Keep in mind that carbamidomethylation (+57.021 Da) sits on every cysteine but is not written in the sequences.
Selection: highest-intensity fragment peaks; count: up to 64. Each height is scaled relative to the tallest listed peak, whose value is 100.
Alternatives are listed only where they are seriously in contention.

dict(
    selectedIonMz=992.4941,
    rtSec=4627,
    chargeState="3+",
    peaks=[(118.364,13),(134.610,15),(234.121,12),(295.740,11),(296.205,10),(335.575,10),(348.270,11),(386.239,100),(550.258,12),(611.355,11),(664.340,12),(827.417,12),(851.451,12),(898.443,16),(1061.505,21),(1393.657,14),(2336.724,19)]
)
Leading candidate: TEHKLEITM[+15.9949]LSQGVSMLYSFFMPAAK
ID confidence: 30%
Next best: TEHKLEITMLSQGVSM[+15.9949]LYSFFMPAAK (prob. 30%); anything else (prob. 40%)
The doubt is over which residue is modified.
Peaks accounted for for the leading candidate:
y4	386.239
y6	664.340
b15-NH3^2+	827.417
b7	851.451
y8	898.443
y9	1061.505

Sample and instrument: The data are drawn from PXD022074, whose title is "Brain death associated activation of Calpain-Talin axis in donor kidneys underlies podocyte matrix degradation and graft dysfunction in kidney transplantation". The analysed material came from Homo sapiens. Conditions of this sample: run type: fraction series; material: kidney cortex biopsy, pooled; fraction: gel slice 07. The proteins had been digested by trypsin. MS/MS acquired on Q Exactive HF.